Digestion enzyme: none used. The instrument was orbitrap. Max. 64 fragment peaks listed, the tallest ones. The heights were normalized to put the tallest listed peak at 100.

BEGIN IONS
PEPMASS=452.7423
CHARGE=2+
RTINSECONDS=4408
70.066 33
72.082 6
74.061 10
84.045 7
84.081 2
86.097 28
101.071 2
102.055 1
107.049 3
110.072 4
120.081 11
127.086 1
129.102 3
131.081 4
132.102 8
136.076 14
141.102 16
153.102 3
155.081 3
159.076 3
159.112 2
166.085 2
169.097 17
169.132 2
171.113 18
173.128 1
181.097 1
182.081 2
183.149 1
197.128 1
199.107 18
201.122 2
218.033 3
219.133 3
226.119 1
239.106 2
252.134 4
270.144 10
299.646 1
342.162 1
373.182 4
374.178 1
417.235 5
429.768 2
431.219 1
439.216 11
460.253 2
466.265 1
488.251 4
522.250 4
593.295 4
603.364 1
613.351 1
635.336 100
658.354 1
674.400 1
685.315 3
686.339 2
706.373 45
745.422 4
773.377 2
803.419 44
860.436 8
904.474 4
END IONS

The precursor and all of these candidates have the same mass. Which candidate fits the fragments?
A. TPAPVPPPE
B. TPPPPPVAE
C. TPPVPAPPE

Candidate A, TPAPVPPPE.

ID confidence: near certain
Peak assignments: 70.066 is P immonium, 72.082 is V immonium, 74.061 is a1, 84.045 is E-H2O immonium, 102.055 is E immonium, 141.102 is PA-CO internal, 169.097 is PA internal, 169.132 is PV-CO internal, 171.113 is a2, 181.097 is b2-H2O, 197.128 is PV internal, 199.107 is b2, 252.134 is b3-H2O, 270.144 is b3, 342.162 is y3, 439.216 is y4, 466.265 is b5, 635.336 is y6, 706.373 is y7, 803.419 is y8, 904.474 is precursor